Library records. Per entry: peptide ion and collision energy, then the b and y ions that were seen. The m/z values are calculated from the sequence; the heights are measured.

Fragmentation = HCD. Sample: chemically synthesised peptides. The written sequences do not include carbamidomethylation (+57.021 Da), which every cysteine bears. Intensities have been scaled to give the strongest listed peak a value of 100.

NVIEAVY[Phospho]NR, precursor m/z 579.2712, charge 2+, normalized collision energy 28
175.119 4 y1
214.119 69 b2
289.162 2 y2
327.203 22 b3
351.652 2 y5^2
456.245 5 b4
472.716 6 y7^2
527.282 3 b5
532.192 19 y3
631.260 23 y4
702.297 63 y5
831.340 60 y6
944.424 100 y7

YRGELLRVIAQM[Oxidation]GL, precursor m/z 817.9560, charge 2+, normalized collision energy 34
189.123 50 y2
320.172 100 b2
336.159 50 y3
506.236 50 b4
550.832 50 b9^2
586.351 50 b10^2
650.380 75 b11^2
732.404 25 b6
1315.740 50 y12

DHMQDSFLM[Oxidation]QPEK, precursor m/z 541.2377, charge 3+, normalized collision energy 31
147.113 18 y1
253.093 34 b2
256.600 1 b4^2
276.155 6 y2
314.113 4 b5^2
324.655 5 y5^2
357.629 7 b6^2
373.208 81 y3
381.197 18 y6^2
384.134 30 b3
454.731 7 y7^2
487.705 2 b8^2
501.267 13 y4
512.192 26 b4
561.223 1 b9^2
627.219 50 b5
648.302 100 y5
714.251 60 b6
761.386 94 y6
861.320 36 b7
908.455 20 y7
974.404 12 b8
995.487 2 y8
1121.439 2 b9

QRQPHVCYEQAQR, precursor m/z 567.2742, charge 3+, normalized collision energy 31
175.119 20 y1
285.167 5 b2
303.178 7 y2
316.162 4 y5^2
324.172 92 b5^2
373.706 43 b6^2
374.215 24 y3
413.226 15 b3
453.722 34 b7^2
477.709 14 y7^2
502.273 21 y4
527.243 13 y8^2
535.253 14 b8^2
595.772 4 y9^2
599.775 11 b9^2
631.316 33 y5
644.299 10 y10^2
647.337 62 b5
663.804 6 b10^2
699.323 7 b11^2
746.406 12 b6
794.379 63 y6
954.410 100 y7
1053.478 31 y8
1190.537 4 y9